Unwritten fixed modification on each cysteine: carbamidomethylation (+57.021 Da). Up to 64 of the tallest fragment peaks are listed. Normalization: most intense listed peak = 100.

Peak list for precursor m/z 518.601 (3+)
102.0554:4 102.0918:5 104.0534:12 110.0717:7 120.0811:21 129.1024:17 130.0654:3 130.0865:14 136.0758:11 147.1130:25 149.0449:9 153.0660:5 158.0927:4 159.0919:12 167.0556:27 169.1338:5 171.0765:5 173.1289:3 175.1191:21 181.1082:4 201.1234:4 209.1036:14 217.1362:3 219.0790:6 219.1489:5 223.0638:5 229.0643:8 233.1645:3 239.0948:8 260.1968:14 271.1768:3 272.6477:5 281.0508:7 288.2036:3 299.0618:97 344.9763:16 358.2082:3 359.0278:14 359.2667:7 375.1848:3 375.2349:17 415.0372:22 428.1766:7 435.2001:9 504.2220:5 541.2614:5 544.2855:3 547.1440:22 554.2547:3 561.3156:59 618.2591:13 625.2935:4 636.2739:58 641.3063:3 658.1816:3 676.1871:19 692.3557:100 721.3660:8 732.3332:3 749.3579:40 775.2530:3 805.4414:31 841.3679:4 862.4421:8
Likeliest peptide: HAPESNLLMWSLR
ID confidence: near certain
PTMs: none
Calculated mass: 1552.7820 Da
Intensity explained: 53%
Backbone bonds with an ion: 9 of 12
Precursor neutral mass: 1552.781 Da
Annotated peaks:
102.0554 4 Imm-E
102.0918 5 none
104.0534 12 Imm-M
110.0717 7 Imm-H
120.0811 21 none
129.1024 17 none
130.0654 3 none
130.0865 14 none
136.0758 11 none
147.1130 25 none
149.0449 9 none
153.0660 5 none
158.0927 4 y1-NH3
159.0919 12 Imm-W
167.0556 27 none
169.1338 5 none
171.0765 5 none
173.1289 3 internal SL-CO
175.1191 21 y1
181.1082 4 a2
201.1234 4 internal SL
209.1036 14 b2
217.1362 3 none
219.0790 6 none
219.1489 5 none
223.0638 5 none
229.0643 8 none
233.1645 3 none
239.0948 8 none
260.1968 14 none
271.1768 3 y2-NH3
272.6477 5 y4-NH3++
281.0508 7 none
288.2036 3 y2
299.0618 97 none
344.9763 16 none
358.2082 3 y3-NH3
359.0278 14 none
359.2667 7 none
375.1848 3 b7++
375.2349 17 y3
415.0372 22 none
428.1766 7 internal PESN
435.2001 9 b4
504.2220 5 b5-H2O
541.2614 5 internal PESNL
544.2855 3 y4-NH3
547.1440 22 none
554.2547 3 none
561.3156 59 y4
618.2591 13 b6-H2O
625.2935 4 b11-NH3++
636.2739 58 b6
641.3063 3 none
658.1816 3 none
676.1871 19 none
692.3557 100 y5
721.3660 8 a7
732.3332 3 b7-NH3
749.3579 40 b7
775.2530 3 none
805.4414 31 y6
841.3679 4 none
862.4421 8 b8

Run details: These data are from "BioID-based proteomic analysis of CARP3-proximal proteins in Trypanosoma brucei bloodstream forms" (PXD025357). Organism(s): Trypanosoma brucei. Sample conditions: material: cells; time: bloodstream form. The peptides come from proteins digested with trypsin. Note that the instrument was Q Exactive. Peaks come from MaxQuant's processed lists, in which most multiply charged fragments are given as 1+.